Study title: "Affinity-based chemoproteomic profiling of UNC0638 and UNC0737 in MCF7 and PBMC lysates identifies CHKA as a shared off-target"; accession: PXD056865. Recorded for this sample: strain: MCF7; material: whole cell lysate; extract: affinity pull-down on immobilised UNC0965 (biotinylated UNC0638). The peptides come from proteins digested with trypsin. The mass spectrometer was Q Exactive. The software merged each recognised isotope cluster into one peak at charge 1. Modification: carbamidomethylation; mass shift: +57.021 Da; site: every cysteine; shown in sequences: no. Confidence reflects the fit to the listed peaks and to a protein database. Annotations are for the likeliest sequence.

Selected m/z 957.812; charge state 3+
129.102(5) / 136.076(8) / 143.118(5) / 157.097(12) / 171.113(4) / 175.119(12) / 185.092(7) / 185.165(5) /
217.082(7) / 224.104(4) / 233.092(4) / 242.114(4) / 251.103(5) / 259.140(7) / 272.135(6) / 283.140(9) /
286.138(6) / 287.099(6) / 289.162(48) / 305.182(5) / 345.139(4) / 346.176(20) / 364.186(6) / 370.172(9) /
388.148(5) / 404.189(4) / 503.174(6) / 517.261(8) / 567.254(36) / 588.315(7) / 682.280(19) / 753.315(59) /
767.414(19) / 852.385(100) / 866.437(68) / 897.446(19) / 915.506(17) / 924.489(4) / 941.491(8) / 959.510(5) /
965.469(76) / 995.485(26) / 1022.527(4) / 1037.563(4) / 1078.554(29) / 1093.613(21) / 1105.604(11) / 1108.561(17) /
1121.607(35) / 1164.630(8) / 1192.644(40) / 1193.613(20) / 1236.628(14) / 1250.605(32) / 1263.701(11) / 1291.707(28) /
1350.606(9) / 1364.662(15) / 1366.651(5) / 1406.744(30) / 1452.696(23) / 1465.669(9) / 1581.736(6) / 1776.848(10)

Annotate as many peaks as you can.
y1+ +R at 175.119; y2+ +N at 289.162; y3+ +D at 404.189; y4+ +Y at 567.254; y5+ +D at 682.280; y6+ +A at 753.315; y7+ +V at 852.385; y8+ +I at 965.469; y9+ +I at 1078.554; y11+ +GD at 1250.605; b2+ +SP at 185.092; b3+ +G at 242.114; b4+ +Q at 370.172; b7+ +LQR at 767.414; b11+ at 1121.607; b12+ +A at 1192.644; b13+ +V at 1291.707; b14+ +D at 1406.744; b18++ at 897.446; y2-NH3+ at 272.135; y19-H2O++ at 995.485; b3-H2O+ at 224.104; b12-NH3++ at 588.315; b18-NH3+ at 1776.848; a2+ at 157.097; a11+ at 1093.613; int. VA-CO at 143.118; int. VA at 171.113; int. DT at 217.082; int. PGQ at 283.140; int. AVD at 286.138; int. NGD at 287.099; int. DTNG at 388.148; imm. Y at 136.076

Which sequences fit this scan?
1) SPGQLQRPTGVAVDTNGDIIVADYDNR [99%]

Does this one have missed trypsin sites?
None were missed.